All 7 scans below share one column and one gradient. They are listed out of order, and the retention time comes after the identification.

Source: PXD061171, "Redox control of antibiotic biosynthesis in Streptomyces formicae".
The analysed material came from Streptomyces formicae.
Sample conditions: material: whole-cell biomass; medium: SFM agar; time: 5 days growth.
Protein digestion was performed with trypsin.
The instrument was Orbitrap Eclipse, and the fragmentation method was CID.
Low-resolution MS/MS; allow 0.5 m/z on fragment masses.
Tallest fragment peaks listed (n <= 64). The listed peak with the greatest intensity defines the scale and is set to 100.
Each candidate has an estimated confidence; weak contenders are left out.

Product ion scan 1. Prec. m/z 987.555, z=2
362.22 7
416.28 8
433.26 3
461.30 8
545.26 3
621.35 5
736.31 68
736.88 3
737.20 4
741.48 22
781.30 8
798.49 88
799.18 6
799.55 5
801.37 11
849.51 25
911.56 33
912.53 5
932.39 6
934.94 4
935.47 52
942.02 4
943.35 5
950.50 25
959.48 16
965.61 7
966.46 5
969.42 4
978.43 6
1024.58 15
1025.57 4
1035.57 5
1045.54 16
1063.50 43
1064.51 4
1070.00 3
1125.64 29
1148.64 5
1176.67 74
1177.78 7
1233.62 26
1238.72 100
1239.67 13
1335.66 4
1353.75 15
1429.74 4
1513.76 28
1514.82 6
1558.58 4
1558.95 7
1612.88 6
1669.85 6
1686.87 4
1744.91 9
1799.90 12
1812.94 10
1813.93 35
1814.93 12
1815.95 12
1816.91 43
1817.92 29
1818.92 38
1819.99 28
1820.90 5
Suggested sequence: [+304.2071]-GVC[+57.0215]DLTLLGPVEQIR
Match confidence: secure, 99%
Fragment ions:
m/z 362.22: b1
m/z 416.28: y3
m/z 433.26: a2
m/z 461.30: b2
m/z 545.26: y4
m/z 621.35: b3
m/z 736.31: b4
m/z 741.48: y6
m/z 781.30: y7-17
m/z 798.49: y7
m/z 849.51: b5
m/z 911.56: y8
m/z 912.53: y8 isotope
m/z 932.39: b6-18
m/z 950.50: b6
m/z 978.43: precursor-18^2
m/z 1024.58: y9
m/z 1025.57: y9 isotope
m/z 1035.57: a7
m/z 1045.54: b7-18
m/z 1063.50: b7
m/z 1064.51: b7 isotope
m/z 1125.64: y10
m/z 1148.64: a8
m/z 1176.67: b8
m/z 1177.78: b8 isotope
m/z 1233.62: b9
m/z 1238.72: y11
m/z 1239.67: y11 isotope
m/z 1335.66: y12-18
m/z 1353.75: y12
m/z 1429.74: b11
m/z 1513.76: y13
m/z 1514.82: y13 isotope
m/z 1558.95: b12
m/z 1612.88: y14
m/z 1669.85: b13-17
m/z 1686.87: b13
m/z 1799.90: b14
Recorded at 91.1 min

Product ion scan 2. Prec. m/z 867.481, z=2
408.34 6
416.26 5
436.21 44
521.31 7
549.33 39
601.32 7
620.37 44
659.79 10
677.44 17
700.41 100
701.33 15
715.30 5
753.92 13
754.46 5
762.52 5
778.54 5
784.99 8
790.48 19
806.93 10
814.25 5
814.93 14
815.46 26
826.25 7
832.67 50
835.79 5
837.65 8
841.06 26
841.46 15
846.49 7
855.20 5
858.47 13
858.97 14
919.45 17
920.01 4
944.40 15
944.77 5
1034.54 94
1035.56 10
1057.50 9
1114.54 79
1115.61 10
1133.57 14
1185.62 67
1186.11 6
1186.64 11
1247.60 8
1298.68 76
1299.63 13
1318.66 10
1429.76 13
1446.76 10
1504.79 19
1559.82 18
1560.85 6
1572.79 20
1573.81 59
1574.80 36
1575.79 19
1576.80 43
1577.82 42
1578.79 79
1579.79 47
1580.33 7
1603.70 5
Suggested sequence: [+304.2071]-MLAGLEDVNAGAIR
Match confidence: secure, 99%
Fragment ions:
m/z 416.26: y4
m/z 436.21: b1
m/z 521.31: a2
m/z 549.33: b2
m/z 601.32: y6
m/z 620.37: b3
m/z 677.44: b4
m/z 700.41: y7
m/z 701.33: y7 isotope
m/z 762.52: a5
m/z 790.48: b5
m/z 815.46: y8
m/z 858.47: precursor-18^2
m/z 919.45: b6
m/z 944.40: y9
m/z 1034.54: b7
m/z 1035.56: b7 isotope
m/z 1057.50: y10
m/z 1114.54: y11
m/z 1133.57: b8
m/z 1185.62: y12
m/z 1247.60: b9
m/z 1298.68: y13
m/z 1299.63: y13 isotope
m/z 1318.66: b10
m/z 1429.76: b12-17
m/z 1446.76: b12
m/z 1559.82: b13
m/z 1560.85: b13 isotope
Recorded at 82.9 min

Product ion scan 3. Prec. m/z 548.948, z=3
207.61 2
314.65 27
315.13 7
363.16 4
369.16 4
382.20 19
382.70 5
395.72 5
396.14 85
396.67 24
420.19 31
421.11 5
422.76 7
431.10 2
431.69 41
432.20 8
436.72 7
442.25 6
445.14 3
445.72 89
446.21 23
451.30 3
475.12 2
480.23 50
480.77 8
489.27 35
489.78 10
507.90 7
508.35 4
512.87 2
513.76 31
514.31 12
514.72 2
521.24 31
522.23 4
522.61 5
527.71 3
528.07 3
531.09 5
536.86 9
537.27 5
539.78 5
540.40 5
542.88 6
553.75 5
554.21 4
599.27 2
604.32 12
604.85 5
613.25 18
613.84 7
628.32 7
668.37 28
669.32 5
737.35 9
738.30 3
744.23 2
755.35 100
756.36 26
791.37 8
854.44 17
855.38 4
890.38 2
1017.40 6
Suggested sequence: [+304.2071]-HADYVSFTGSTR
Match confidence: secure, 99%
Fragment ions:
m/z 314.65: b3^2
m/z 363.16: y3
m/z 396.14: b4^2
m/z 420.19: y4
m/z 421.11: y4 isotope
m/z 442.25: b1
m/z 445.72: b5^2
m/z 480.23: b6-18^2
m/z 489.27: b6^2
m/z 521.24: y5
m/z 522.23: y5 isotope
m/z 604.32: b8-18^2
m/z 613.25: b8^2
m/z 628.32: b3
m/z 668.37: y6
m/z 669.32: y6 isotope
m/z 737.35: y7-18
m/z 755.35: y7
m/z 756.36: y7 isotope
m/z 791.37: b4
m/z 854.44: y8
m/z 855.38: y8 isotope
m/z 890.38: b5
m/z 1017.40: y9
Recorded at 51.9 min

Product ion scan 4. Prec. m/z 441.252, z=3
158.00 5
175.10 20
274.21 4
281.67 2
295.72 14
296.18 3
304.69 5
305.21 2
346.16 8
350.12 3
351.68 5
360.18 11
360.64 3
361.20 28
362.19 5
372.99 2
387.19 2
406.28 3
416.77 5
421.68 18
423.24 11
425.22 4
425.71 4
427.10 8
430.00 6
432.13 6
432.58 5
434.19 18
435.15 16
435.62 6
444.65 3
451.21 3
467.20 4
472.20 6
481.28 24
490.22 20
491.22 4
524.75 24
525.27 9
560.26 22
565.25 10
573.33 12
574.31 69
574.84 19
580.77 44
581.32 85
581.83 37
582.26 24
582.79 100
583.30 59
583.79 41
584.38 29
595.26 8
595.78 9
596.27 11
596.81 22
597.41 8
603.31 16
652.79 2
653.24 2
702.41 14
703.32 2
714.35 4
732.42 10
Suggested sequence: [+304.2071]-ERELESVR
Match confidence: secure, 99%
Fragment ions:
m/z 175.10: y1
m/z 274.21: y2
m/z 295.72: b2^2
m/z 360.18: b3^2
m/z 361.20: y3
m/z 362.19: y3 isotope
m/z 406.28: a1
m/z 416.77: b4^2
m/z 434.19: b1
m/z 444.65: y7^2
m/z 481.28: b5^2
m/z 490.22: y4
m/z 491.22: y4 isotope
m/z 524.75: b6^2
m/z 565.25: b7-18^2
m/z 573.33: b2-17
m/z 574.31: b7^2
m/z 603.31: y5
m/z 714.35: y6-18
m/z 732.42: y6
Recorded at 40.5 min

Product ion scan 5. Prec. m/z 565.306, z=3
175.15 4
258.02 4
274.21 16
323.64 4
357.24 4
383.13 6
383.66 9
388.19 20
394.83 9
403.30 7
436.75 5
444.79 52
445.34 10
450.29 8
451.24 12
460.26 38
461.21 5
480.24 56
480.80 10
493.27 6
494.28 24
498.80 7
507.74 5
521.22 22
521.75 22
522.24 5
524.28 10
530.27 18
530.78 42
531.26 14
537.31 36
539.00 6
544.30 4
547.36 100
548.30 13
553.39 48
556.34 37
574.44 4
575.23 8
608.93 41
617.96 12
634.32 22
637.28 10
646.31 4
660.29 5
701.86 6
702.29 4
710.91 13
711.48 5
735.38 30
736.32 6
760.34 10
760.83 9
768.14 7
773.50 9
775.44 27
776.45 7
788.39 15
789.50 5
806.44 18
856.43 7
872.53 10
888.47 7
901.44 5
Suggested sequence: [+304.2071]-AAGAAEIATSSGEVR
Match confidence: secure, 99%
Fragment ions:
m/z 175.15: y1
m/z 274.21: y2
m/z 394.83: y8-18^2
m/z 403.30: y3
m/z 444.79: b7^2
m/z 451.24: y9-18^2
m/z 460.26: y4
m/z 461.21: y4 isotope
m/z 480.24: b8^2
m/z 530.27: y5-17
m/z 530.78: b9^2
m/z 547.36: y5
m/z 548.30: y5 isotope
m/z 574.44: b10^2
m/z 575.23: b4
m/z 608.93: b11-18^2
m/z 617.96: b11^2
m/z 634.32: y6
m/z 701.86: b13-18^2
m/z 710.91: b13^2
m/z 735.38: y7
m/z 736.32: y7 isotope
m/z 760.34: b14^2
m/z 775.44: b6
m/z 776.45: b6 isotope
m/z 788.39: y8-18
m/z 789.50: y8-18 isotope
m/z 806.44: y8
m/z 888.47: b7
m/z 901.44: y9-18
Recorded at 51.1 min

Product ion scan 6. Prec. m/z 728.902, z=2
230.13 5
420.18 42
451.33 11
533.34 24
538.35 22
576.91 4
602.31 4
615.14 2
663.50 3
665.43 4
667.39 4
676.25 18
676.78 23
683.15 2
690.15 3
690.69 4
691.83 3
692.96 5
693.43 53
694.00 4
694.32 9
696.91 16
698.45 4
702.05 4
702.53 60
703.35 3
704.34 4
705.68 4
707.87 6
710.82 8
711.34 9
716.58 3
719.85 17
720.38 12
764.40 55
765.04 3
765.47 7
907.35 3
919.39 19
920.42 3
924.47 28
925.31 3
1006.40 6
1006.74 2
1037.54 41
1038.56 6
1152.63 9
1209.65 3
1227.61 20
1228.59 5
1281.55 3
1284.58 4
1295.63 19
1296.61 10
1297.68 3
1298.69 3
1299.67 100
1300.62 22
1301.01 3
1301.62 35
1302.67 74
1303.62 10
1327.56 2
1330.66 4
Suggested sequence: [+304.2071]-DIC[+57.0215]PESK[+304.2071]
Match confidence: secure, 99%
Fragment ions:
m/z 420.18: b1
m/z 451.33: y1
m/z 533.34: b2
m/z 538.35: y2
m/z 665.43: a3
m/z 667.39: y3
m/z 693.43: b3
m/z 719.85: precursor-18^2
m/z 764.40: y4
m/z 907.35: y5-17
m/z 919.39: b5
m/z 920.42: b5 isotope
m/z 924.47: y5
m/z 925.31: y5 isotope
m/z 1006.40: b6
m/z 1037.54: y6
m/z 1038.56: y6 isotope
Recorded at 51.0 min

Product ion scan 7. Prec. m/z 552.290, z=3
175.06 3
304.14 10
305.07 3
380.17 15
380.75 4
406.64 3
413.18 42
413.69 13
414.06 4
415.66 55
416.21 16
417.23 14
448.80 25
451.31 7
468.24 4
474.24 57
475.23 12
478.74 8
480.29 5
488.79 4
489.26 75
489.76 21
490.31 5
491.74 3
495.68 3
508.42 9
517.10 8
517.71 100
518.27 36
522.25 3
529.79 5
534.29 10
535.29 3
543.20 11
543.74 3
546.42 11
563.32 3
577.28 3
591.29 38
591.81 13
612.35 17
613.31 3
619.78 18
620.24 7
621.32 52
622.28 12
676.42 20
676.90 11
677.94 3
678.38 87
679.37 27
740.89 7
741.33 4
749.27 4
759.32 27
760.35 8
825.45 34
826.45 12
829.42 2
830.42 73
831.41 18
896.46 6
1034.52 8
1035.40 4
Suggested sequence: [+304.2071]-YSGFAFGFGIER
Match confidence: secure, 99%
Fragment ions:
m/z 175.06: y1
m/z 304.14: y2
m/z 380.17: b4^2
m/z 413.18: y7^2
m/z 415.66: b5^2
m/z 417.23: y3
m/z 448.80: y8^2
m/z 468.24: b1
m/z 474.24: y4
m/z 475.23: y4 isotope
m/z 480.29: b6-18^2
m/z 489.26: b6^2
m/z 517.71: b7^2
m/z 522.25: y9^2
m/z 546.42: precursor-18^3
m/z 591.29: b8^2
m/z 612.35: b3
m/z 613.31: b3 isotope
m/z 619.78: b9^2
m/z 621.32: y5
m/z 622.28: y5 isotope
m/z 676.42: b10^2
m/z 678.38: y6
m/z 679.37: y6 isotope
m/z 740.89: b11^2
m/z 759.32: b4
m/z 760.35: b4 isotope
m/z 825.45: y7
m/z 826.45: y7 isotope
m/z 830.42: b5
m/z 831.41: b5 isotope
m/z 896.46: y8
m/z 1034.52: b7
m/z 1035.40: b7 isotope
Recorded at 90.5 min